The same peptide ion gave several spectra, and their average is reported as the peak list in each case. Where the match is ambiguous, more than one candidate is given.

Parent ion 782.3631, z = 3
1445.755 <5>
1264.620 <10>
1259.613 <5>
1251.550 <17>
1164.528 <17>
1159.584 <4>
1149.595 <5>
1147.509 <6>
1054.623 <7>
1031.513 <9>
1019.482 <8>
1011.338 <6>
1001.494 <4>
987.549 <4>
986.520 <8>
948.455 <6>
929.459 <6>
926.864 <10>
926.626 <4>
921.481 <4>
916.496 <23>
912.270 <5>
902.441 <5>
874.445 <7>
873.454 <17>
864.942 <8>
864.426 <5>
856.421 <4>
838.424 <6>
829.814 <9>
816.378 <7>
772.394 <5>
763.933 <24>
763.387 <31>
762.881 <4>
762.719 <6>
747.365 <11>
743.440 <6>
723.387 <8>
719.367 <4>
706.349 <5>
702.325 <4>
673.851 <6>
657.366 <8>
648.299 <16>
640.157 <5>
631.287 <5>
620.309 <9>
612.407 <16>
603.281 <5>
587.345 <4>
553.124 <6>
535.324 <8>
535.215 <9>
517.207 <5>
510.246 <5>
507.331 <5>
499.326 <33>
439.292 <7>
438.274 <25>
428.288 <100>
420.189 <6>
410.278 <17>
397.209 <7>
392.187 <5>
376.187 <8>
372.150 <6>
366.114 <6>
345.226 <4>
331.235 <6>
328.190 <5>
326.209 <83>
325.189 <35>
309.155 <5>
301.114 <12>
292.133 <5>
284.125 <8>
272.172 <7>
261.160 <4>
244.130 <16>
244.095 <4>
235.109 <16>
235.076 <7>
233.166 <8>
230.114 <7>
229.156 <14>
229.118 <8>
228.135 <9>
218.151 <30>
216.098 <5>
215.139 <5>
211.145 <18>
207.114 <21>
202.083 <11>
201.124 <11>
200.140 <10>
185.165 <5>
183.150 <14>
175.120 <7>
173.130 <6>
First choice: YAGQDIVSNASC(cam)TTNC(triox)LAPLAK
P(correct): 99%
Chemical formula: C96H157N27O37S2
Monoisotopic mass: 2344.0675 Da
Explained intensity: 34%
Protein's organism: Escherichia coli
Order not shown by the fragments: Y1-A2, S8-N9, S11-C16, A21-K22
Marked peaks:
mz,ion
428.288,y4
499.326,y5
218.151,y2
207.114,a2
410.278,y4-H2O
648.299,b6
235.109,b2
612.407,y6
301.114,internal-GQD
201.124,y2-NH3
747.365,b7
200.140,y2-H2O
620.309,a6
535.215,b5
1019.482,b10
816.378,b8-H2O
420.189,b4
331.235,y3
372.150,internal-AGQD
948.455,b9
517.207,b5-H2O
292.133,b3
328.190,internal-DIV
719.367,a7

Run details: organism=Escherichia coli. Ion dissociation was performed by HCD.